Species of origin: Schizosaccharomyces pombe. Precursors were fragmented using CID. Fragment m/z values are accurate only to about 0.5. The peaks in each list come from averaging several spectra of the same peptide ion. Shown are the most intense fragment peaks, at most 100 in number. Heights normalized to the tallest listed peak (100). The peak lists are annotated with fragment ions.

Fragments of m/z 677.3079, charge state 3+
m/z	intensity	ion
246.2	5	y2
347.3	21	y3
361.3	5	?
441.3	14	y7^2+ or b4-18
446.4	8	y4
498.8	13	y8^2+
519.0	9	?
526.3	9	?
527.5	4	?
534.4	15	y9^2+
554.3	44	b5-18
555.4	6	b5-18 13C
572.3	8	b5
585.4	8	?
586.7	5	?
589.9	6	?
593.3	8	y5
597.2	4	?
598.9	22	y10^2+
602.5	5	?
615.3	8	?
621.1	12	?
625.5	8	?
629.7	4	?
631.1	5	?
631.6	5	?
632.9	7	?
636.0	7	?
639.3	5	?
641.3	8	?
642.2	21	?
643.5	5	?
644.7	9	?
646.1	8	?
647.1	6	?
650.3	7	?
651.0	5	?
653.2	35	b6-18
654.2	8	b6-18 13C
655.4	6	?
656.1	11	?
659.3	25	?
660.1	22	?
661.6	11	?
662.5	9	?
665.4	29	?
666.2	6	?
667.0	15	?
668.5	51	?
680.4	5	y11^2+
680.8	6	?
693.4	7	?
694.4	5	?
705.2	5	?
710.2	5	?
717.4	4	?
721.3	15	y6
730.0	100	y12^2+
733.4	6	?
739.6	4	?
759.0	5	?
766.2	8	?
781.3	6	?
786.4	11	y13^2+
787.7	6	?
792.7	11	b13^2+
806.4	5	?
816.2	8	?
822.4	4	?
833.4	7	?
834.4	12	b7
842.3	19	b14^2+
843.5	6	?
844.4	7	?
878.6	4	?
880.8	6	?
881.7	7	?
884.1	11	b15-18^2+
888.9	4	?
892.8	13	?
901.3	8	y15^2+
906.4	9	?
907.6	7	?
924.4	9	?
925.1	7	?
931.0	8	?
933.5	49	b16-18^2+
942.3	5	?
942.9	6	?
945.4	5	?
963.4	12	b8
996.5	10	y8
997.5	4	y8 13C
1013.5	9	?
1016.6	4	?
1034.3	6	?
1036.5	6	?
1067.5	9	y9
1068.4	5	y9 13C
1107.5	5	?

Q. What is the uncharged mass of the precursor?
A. Taking the proton mass 1.00728 off the m/z and then multiplying by 3 gives 2028.902 Da.

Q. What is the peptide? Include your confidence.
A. EVDDIVYEADC[Carbamidomethyl]QM[Oxidation]VTVK
Confidence: 99%

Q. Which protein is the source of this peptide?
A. Translationally-controlled tumor protein homolog (p23fy, Q10344), residues 22 to 38.

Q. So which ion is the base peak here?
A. The ion y12^2+ gives the peak at m/z 730.0; it corresponds to the last 12 residues (VYEADCQMVTVK), charge 2+.

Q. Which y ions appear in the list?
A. y2, y3, y4, y5, y6, y8, y9, y10, y11, y12, y13 and y15.